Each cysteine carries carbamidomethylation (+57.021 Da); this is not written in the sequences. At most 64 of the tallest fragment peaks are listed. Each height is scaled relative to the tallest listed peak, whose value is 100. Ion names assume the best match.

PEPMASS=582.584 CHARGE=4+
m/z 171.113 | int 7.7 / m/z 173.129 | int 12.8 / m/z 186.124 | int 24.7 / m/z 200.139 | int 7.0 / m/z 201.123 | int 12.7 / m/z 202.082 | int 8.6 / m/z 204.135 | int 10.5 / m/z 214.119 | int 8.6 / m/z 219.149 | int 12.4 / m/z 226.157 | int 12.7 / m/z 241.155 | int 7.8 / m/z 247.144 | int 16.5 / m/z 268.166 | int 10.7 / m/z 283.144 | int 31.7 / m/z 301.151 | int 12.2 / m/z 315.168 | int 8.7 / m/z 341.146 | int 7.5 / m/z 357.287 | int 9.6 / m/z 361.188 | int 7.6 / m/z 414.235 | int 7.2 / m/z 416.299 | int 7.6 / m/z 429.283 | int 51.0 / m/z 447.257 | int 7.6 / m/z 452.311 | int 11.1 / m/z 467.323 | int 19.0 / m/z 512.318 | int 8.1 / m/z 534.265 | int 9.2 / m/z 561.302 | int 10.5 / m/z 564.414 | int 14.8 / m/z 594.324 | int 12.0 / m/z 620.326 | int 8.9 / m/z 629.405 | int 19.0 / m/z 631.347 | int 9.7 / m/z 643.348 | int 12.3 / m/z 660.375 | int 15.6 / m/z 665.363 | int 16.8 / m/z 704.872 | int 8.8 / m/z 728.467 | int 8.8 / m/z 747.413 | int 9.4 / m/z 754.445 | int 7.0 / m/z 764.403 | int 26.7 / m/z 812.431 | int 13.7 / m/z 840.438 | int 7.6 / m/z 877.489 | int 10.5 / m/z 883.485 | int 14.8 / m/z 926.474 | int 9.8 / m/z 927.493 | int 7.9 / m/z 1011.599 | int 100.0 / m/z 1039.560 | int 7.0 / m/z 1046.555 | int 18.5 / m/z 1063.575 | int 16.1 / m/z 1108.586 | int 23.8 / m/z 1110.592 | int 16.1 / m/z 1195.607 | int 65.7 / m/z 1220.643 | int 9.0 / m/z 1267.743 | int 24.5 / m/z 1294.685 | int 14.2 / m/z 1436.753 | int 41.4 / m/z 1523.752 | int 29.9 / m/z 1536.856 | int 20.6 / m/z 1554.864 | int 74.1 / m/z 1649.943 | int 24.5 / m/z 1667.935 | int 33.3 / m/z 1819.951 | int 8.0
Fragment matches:
204.14	y2
429.28	y4
629.41	y6
728.47	y7
1011.60	y9
1267.74	y12
1554.86	y15
1667.94	y16
201.12	b2
315.17	b3
414.24	b4
561.30	b5
660.38	b6
186.12	y2-H2O
1536.86	y15-H2O
1649.94	y16-H2O
643.35	b6-NH3
173.13	a2
301.15	internal SNV
361.19	internal NVF
Suggested sequence: LSNVFVIGTEAGKPWVSLPKGK
Estimated probability: 0.99
Also possible: none found
Elemental formula: C109H175N27O29; Calculated monoisotopic mass: 2326.3049 Da; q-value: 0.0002; Precursor neutral mass: 2326.307 Da; Residues whose order the peaks leave open: L1-S2, G8-E10, A11-K13, P14-W15, S17-L18, P19-K20, G21-K22

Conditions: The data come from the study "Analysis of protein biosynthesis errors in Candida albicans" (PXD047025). Origin (species): Candida albicans. Peptides were produced with trypsin as the protease. Instrument used: Q Exactive.